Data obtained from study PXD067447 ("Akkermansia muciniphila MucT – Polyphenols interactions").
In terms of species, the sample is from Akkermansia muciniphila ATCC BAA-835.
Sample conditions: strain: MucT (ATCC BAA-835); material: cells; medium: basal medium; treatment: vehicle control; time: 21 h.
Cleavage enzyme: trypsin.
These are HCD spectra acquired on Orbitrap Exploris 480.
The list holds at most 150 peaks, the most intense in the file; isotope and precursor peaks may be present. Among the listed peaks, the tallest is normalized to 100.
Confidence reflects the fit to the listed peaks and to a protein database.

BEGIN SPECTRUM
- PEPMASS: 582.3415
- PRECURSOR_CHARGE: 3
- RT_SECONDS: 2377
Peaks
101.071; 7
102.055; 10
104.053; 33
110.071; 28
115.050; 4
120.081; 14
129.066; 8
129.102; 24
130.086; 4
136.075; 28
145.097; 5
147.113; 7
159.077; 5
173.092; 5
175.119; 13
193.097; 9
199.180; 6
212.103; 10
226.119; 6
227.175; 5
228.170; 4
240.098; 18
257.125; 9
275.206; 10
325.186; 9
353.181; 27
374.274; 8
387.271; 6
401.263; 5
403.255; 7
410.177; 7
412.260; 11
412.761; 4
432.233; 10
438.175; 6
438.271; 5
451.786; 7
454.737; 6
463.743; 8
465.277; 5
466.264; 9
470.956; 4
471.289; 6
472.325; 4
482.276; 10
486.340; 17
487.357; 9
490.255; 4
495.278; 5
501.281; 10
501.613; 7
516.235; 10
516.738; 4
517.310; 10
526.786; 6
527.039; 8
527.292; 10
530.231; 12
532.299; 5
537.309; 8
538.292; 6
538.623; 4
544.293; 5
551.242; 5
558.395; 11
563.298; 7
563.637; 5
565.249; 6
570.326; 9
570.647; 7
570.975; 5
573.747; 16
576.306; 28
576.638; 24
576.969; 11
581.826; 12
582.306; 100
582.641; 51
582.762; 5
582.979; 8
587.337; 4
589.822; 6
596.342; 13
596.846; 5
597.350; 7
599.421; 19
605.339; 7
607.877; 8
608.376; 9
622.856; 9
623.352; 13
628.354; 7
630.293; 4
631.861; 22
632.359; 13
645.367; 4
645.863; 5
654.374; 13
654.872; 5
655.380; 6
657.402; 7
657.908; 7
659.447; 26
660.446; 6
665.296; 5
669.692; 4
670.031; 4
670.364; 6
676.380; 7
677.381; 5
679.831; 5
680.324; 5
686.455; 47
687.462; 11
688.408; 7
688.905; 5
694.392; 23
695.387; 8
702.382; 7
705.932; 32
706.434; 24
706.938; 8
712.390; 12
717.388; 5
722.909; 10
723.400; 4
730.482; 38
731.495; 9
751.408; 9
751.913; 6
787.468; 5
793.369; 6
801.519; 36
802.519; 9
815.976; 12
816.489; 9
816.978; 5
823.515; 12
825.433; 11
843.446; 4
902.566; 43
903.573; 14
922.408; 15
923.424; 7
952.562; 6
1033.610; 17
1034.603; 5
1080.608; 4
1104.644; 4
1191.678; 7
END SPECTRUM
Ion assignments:
101.071 a1
104.053 immonium M
129.102 y1-H2O
130.086 y1-NH3
147.113 y1
240.098 b2-NH3
257.125 b2
275.206 y2
353.181 b3-NH3
374.274 y3
401.263 y8²⁺
451.786 y9²⁺
465.277 b4-H2O
466.264 b4-NH3
487.357 y4
517.310 y10²⁺
537.309 b5-NH3
558.395 y5
587.337 y12-H2O²⁺
596.342 y12²⁺
596.846 y12²⁺ iso1
597.350 y12²⁺ iso2
622.856 y13-H2O²⁺
623.352 b6-H2O
631.861 y13²⁺
632.359 y13²⁺ iso1
659.447 y6
660.446 y6 iso1
688.408 y14²⁺
688.905 y14²⁺ iso1
694.392 b7-H2O
712.390 b7
730.482 y7
801.519 y8
802.519 y8 iso1
825.433 b8-H2O
843.446 b8
902.566 y9
903.573 y9 iso1
1033.610 y10
1104.644 y11
1191.678 y12
Plausible peptides:
1. QQLLASAMTAATALVKK | 90%
Monoisotopic mass: 1743.9917 Da | Share of listed intensity explained: 34% | Cleavages seen: 15 of 16 | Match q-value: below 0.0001 | Protein match: Sel1 domain protein repeat-containing protein (Amuc_2163, B2UPU2) | Residues: 736-752 | Precursor neutral mass: 1744.003 Da | Residues the ladder does not order: none